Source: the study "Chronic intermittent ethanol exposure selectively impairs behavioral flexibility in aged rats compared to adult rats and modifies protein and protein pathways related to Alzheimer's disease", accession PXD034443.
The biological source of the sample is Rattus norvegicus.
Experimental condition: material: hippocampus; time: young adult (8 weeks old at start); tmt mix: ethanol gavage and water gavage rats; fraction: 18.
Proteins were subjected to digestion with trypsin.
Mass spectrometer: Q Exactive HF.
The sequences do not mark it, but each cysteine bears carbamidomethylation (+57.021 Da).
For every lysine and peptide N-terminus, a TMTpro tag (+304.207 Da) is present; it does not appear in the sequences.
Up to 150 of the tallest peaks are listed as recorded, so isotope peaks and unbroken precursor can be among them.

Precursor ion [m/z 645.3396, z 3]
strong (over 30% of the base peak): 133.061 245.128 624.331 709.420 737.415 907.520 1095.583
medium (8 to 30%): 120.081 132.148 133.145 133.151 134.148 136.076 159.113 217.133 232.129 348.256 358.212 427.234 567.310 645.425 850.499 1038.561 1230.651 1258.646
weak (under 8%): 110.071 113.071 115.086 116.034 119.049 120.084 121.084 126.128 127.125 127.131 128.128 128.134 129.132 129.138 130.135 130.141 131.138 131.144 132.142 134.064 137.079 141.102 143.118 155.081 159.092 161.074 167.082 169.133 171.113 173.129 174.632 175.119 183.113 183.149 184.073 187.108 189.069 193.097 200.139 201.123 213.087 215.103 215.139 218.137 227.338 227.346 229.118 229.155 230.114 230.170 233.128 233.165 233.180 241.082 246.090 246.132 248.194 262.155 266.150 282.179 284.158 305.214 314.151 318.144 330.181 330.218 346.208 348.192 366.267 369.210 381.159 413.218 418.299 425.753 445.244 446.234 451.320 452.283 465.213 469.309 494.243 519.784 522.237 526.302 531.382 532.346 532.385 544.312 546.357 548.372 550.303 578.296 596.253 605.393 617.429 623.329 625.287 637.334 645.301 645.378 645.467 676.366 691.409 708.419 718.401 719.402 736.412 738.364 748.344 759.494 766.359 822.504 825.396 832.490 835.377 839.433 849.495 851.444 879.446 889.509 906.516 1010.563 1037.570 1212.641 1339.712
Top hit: FDGILGMGYPFISVN - secure
Modified residues: only the fixed ones
Calculated mass: 1932.9980 Da
Mass error: -0.5 ppm
Intensity explained: 76%
Backbone bonds with an ion: 10 of 14
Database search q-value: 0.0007
Protein's organism: Rattus norvegicus
Measured neutral mass: 1932.997 Da
Cleavage: one end was not made by the enzyme
Fragment assignments: {"116.034": "y1-NH3+", "120.081": "F immonium", "121.084": "F immonium isotope", "126.128": "reporter", "127.125": "reporter", "127.131": "reporter", "128.128": "reporter", "128.134": "reporter", "129.132": "reporter", "129.138": "reporter", "130.135": "reporter", "130.141": "reporter", "131.138": "reporter", "131.144": "reporter", "132.142": "reporter", "132.148": "reporter", "133.145": "reporter", "133.151": "reporter", "134.148": "reporter", "136.076": "Y immonium", "137.079": "Y immonium isotope", "143.118": "int GI-CO", "159.113": "int SV-CO", "161.074": "int GM-CO", "171.113": "int GI", "173.129": "int IS-CO", "183.113": "int IS-H2O", "187.108": "int SV", "189.069": "int GM", "201.123": "int IS", "215.103": "y2-NH3+", "217.133": "int PF-CO", "218.137": "int PF-CO isotope", "232.129": "y2+", "245.128": "int PF", "246.090": "int GMG", "246.132": "int PF isotope", "305.214": "cleaved tag", "318.144": "int GYP", "330.181": "int FIS-H2O", "348.192": "int FIS", "358.212": "int PFI", "445.244": "int PFIS", "452.283": "b1+", "465.213": "int GYPF", "544.312": "int PFISV", "567.310": "b2+", "624.331": "b3+", "676.366": "y6+", "709.420": "a4+", "719.402": "b4-H2O+", "737.415": "b4+", "822.504": "a5+", "832.490": "b5-H2O+", "839.433": "y7+", "850.499": "b5+", "889.509": "b6-H2O+", "907.520": "b6+", "1010.563": "a7+", "1038.561": "b7+", "1095.583": "b8+", "1230.651": "a9+", "1258.646": "b9+"}